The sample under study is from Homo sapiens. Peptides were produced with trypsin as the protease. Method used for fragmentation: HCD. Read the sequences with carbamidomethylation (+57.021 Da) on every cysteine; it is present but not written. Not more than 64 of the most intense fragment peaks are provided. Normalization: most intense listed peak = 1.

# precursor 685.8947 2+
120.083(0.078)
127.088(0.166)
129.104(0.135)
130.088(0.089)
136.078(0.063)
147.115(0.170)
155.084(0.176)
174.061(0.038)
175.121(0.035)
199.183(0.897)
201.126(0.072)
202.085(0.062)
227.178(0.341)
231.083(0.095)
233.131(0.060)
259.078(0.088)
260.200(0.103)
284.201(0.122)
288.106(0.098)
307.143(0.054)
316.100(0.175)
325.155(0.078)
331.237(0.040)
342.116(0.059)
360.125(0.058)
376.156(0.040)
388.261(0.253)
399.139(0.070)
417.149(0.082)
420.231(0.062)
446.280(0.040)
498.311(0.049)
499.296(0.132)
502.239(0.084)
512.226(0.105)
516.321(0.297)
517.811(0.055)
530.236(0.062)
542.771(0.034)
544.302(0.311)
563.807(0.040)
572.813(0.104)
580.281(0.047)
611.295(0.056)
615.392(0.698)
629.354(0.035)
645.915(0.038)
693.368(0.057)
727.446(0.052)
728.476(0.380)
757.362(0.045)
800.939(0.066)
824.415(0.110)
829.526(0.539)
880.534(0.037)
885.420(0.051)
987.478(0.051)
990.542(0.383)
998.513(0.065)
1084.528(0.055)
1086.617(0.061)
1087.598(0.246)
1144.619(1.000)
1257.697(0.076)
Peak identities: 127.088 is GP-CO internal, 129.104 is y1-H2O, 130.088 is y1-NH3, 147.115 is y1, 155.084 is GP internal, 199.183 is a2, 227.178 is b2, 260.200 is y2, 284.201 is b3, 331.237 is y3, 388.261 is y4, 544.302 is y10^2+, 563.807 is y11-H2O^2+, 572.813 is y11^2+, 629.354 is y12^2+, 990.542 is y9, 1087.598 is y10, 1144.619 is y11, 1257.697 is y12
Ranked matches:
- ILGPCTIVQ(deam)GALK 0.98
Modified residues: deamidation on Q9
Theoretical neutral mass: 1369.7639 Da
Explained intensity: 50%
Backbone bonds with an ion: 8 of 12
Source protein: Tyrosine aminotransferase (TAT, P17735)
Location: 316-328
Protein's organism: Homo sapiens
Neutral mass: 1369.775 Da